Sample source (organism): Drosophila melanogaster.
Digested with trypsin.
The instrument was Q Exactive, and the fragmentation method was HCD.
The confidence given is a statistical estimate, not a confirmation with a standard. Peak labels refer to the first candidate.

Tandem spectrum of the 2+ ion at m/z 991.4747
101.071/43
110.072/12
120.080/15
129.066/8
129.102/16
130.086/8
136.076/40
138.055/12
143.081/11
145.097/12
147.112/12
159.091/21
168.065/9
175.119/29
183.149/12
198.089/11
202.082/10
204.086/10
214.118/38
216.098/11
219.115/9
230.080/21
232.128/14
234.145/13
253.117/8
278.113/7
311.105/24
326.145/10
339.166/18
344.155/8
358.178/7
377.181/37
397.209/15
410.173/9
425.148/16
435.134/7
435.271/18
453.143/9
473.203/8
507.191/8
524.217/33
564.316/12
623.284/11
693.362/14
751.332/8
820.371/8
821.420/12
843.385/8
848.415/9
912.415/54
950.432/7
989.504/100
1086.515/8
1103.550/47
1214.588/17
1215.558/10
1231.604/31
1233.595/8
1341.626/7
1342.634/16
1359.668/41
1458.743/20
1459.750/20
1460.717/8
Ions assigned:
175.119: y(1) +R
435.271: y(3) +FI
564.316: y(4) +E
693.362: y(5) +E
821.420: y(6) +Q
989.504: y(8) +PA
1103.550: y(9) +N
1231.604: y(10) +Q
1359.668: y(11) +Q
1458.743: y(12) +V
214.118: b(2) +VN
377.181: b(3) +Y
524.217: b(4) +M[+15.9949]
623.284: b(5) +V
751.332: b(6) +Q
1086.515: y(9)-NH3
1214.588: y(10)-NH3
1342.634: y(11)-NH3
507.191: b(4)-NH3
278.113: NY internal
311.105: YM[+15.9949] internal
410.173: YM[+15.9949]V internal
425.148: NYM[+15.9949] internal
101.071: Imm-Q
120.080: Imm-F
136.076: Imm-Y
1459.750: y(12) iso1
First choice: VNYM[+15.9949]VQQNPAQEEFIR
Chance of being right: 99%
Modifications: oxidation on M4 | Bond coverage: 12 of 15 | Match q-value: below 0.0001 | Neutral mass: 1980.935 Da | Order not fixed by the main ion series: V1-N2, P9-A10, F14-I15